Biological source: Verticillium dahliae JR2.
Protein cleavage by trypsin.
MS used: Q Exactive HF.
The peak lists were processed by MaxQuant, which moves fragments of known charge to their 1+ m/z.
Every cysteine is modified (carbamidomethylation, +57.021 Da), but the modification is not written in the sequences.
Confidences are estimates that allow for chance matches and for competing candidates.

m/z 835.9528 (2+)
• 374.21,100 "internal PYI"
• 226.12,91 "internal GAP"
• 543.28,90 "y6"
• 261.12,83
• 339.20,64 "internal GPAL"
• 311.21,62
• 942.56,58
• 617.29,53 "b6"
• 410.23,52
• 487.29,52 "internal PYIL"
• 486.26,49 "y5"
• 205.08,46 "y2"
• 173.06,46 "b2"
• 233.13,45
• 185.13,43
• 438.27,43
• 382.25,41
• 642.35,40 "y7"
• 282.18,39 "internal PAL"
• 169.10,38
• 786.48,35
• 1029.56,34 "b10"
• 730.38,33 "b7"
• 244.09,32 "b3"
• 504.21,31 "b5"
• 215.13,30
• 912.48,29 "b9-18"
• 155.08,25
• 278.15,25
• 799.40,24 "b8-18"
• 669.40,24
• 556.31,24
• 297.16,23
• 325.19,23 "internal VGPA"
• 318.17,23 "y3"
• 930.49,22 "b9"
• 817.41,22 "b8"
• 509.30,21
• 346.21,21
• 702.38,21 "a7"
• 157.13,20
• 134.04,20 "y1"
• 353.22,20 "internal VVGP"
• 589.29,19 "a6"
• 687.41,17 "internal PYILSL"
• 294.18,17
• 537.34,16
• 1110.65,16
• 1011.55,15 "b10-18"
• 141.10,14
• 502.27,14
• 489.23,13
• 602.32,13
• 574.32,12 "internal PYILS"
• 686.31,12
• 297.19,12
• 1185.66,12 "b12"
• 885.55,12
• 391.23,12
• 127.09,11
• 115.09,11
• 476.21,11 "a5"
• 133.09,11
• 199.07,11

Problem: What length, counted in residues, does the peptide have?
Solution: The peptide is 17 residues long.

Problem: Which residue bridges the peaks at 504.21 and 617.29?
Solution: A difference of 113.08 is observed; it matches leucine or isoleucine (L/I), residue mass 113.08.

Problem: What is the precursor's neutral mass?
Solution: (m/z − 1.00728) × 2 = 1669.891 Da.

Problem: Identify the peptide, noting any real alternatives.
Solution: DGAPYILSLVVGPALAD [high, 99%]

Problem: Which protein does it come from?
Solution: Stress-response A/B barrel domain-containing protein (BJF96_g3860, A0A2J8EEQ1), residues 128 to 144.

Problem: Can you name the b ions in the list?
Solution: b2, b3, b5, b6, b7, b8, b9, b10 and b12.